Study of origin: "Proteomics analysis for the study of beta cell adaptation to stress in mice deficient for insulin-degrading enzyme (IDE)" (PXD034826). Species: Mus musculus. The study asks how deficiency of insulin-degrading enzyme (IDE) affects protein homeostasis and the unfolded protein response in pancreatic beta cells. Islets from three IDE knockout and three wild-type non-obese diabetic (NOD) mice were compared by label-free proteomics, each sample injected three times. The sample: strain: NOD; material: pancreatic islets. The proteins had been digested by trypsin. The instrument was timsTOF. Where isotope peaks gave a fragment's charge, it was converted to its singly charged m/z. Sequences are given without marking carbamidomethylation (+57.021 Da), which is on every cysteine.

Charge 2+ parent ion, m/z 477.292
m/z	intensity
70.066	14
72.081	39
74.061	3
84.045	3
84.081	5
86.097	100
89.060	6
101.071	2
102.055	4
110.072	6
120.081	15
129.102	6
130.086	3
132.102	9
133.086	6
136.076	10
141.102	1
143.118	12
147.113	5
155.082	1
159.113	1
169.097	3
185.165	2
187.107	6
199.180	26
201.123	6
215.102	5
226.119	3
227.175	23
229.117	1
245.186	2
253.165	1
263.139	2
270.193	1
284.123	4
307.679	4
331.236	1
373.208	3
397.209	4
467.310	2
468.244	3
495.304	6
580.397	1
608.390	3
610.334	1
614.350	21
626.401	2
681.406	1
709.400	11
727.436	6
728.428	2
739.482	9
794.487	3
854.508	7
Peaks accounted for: imm. P (70.066) | imm. V (72.081) | imm. Q-17 (84.045) | imm. L/I (86.097) | imm. Q (101.071) | y1 (132.102) | a2 (187.107) | int. DI-28 (201.123) | b2 (215.102) | int. PQ (226.119) | y2-18 (227.175) | int. DI (229.117) | y2 (245.186) | int. IR (270.193) | int. IRPQ (495.304) | y5 (626.401) | a6 (681.406) | b6 (709.400) | y6 (739.482) | y7 (854.508)
Leading candidate: VDIRPQLL
ID confidence: 0.70
Precursor neutral mass: 952.569 Da